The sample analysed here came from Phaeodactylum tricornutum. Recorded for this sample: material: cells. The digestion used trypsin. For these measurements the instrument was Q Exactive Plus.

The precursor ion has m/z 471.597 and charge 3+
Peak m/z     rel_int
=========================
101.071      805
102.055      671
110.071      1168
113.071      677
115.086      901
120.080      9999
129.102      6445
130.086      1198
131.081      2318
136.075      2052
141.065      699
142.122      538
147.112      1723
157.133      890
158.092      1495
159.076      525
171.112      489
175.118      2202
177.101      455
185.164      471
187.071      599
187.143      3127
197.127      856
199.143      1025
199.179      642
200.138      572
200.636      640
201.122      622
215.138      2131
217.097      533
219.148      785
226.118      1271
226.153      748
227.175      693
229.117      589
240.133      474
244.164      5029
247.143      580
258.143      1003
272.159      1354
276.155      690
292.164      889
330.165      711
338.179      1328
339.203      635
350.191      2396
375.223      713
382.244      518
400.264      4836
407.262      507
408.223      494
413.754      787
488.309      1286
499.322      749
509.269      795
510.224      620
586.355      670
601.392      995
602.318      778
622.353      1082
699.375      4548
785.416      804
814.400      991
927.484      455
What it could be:
* [Carbamidomethyl]-TLLTLDPSDPKR, probability 0.80
Matched peaks: y1 at 175.118, y3 at 400.264, y3++ at 200.636, y5 at 602.318, y6 at 699.375, y6++ at 350.191, y7 at 814.400, y8 at 927.484, b1 at 159.076, b2 at 272.159, y1-NH3 at 158.092, a1 at 131.081, a2 at 244.164, TLD internal at 330.165